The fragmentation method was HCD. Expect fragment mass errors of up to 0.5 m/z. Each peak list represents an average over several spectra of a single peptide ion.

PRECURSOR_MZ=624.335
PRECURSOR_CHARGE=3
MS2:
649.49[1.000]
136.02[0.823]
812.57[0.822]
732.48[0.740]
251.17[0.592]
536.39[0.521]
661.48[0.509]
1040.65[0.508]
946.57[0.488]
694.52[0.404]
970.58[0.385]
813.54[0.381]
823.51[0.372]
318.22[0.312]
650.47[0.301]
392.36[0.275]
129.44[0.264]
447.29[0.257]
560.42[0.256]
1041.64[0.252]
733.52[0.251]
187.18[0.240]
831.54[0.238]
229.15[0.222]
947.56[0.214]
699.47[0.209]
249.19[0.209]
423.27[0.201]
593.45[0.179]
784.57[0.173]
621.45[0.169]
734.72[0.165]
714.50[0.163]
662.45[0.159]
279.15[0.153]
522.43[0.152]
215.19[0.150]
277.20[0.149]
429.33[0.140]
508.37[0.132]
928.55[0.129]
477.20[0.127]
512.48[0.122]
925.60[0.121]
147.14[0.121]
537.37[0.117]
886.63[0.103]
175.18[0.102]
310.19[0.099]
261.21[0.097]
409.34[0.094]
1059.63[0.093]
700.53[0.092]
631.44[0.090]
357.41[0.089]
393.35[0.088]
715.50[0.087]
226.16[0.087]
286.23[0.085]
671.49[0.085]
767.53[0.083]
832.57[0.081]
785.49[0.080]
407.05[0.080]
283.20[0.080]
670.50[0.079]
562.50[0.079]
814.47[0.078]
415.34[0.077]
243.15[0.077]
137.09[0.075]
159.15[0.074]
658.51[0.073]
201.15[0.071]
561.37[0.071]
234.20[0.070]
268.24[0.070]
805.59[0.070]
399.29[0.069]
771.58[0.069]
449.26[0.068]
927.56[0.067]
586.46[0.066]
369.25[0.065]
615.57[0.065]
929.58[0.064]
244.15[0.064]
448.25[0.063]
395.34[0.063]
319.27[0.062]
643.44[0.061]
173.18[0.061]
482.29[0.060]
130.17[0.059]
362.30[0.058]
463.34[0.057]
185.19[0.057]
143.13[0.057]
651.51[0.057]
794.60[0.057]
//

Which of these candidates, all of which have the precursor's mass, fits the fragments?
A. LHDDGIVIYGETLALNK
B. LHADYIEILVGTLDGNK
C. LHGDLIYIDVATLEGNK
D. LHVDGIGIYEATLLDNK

Option C. In terms of matched b and y ions, the counts are 8 for A, 7 for B, 22 for C and 7 for D.

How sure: 99%
Assignments:
130.17 y(1)-NH3
136.02 imm Y
147.14 y(1)
251.17 b(2)
261.21 y(2)
318.22 y(3)
395.34 a(4)
407.05 b(7)^2
423.27 b(4)
429.33 y(4)-H2O
447.29 y(4)
448.25 y(4) 13C
463.34 b(8)^2
508.37 a(5)
536.39 b(5)
537.37 b(5) 13C
560.42 y(5)
621.45 a(6)
631.44 b(6)-H2O
643.44 y(6)-H2O
649.49 b(6)
650.47 b(6) 13C
661.48 y(6)
662.45 y(6) 13C
714.50 y(7)-H2O
732.48 y(7)
733.52 y(7) 13C
784.57 a(7)
794.60 b(7)-H2O
812.57 b(7)
813.54 b(7) 13C
831.54 y(8)
832.57 y(8) 13C
925.60 b(8)
928.55 y(9)-H2O
946.57 y(9)
947.56 y(9) 13C
1040.65 b(9)
1041.64 b(9) 13C
1059.63 y(10)